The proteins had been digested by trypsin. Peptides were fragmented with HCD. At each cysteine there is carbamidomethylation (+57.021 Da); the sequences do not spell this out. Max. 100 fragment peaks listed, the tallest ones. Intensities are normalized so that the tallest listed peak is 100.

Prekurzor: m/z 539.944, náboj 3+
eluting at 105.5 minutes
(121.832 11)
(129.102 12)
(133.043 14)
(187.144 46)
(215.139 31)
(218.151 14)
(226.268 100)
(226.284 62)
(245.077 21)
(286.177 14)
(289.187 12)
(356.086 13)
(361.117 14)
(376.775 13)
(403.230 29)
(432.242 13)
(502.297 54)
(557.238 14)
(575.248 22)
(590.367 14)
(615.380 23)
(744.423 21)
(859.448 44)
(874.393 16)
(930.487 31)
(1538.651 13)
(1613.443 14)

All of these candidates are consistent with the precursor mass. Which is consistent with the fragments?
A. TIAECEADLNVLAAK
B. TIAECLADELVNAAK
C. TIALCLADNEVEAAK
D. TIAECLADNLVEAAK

B
Matches among the b and y ions: 6 for A, 12 for B, 4 for C and 9 for D.

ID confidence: confident, 99%
Fragment matches: 129.10 is y1-H2O, 133.04 is imm C(cam), 187.14 is a2, 215.14 is b2, 218.15 is y2, 245.08 is internal DE, 286.18 is b3, 289.19 is y3, 361.12 is internal AEC, 403.23 is y4, 502.30 is y5, 557.24 is b5-H2O, 575.25 is b5, 615.38 is y6, 744.42 is y7, 859.45 is y8, 874.39 is b8, 930.49 is y9